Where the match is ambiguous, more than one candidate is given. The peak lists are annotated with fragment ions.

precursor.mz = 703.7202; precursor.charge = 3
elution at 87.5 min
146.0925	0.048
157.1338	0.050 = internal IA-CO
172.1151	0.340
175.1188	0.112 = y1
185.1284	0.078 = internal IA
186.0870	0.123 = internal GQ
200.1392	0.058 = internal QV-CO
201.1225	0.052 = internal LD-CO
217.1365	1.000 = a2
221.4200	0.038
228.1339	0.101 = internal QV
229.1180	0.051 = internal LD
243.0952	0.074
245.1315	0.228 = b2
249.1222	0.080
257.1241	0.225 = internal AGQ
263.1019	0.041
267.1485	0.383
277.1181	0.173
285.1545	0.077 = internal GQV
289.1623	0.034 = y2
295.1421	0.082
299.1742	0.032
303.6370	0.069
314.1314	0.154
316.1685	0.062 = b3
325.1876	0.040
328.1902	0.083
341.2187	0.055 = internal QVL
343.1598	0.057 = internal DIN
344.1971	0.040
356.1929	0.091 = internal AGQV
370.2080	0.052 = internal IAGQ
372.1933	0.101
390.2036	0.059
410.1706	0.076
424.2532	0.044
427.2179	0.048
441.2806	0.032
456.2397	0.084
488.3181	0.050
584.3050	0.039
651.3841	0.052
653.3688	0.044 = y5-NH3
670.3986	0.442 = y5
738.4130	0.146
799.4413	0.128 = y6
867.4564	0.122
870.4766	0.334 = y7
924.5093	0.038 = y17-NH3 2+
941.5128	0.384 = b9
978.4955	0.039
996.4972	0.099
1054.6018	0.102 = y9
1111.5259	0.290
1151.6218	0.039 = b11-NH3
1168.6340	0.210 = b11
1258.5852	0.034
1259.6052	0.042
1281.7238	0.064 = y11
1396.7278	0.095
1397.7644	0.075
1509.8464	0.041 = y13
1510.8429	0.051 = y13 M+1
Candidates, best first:
* MIAGQVLDINLAAEPK[+57.0215]VNR | 70%
Observed mass: 2108.139 Da

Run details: Species in the dataset: Caenorhabditis elegans and Homo sapiens. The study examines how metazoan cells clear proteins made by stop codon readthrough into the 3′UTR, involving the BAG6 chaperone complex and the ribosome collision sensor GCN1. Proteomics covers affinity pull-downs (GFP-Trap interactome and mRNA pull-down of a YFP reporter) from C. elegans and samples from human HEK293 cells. Peptides were generated by digestion with trypsin. The instrument was Q Exactive HF, and the fragmentation method was HCD.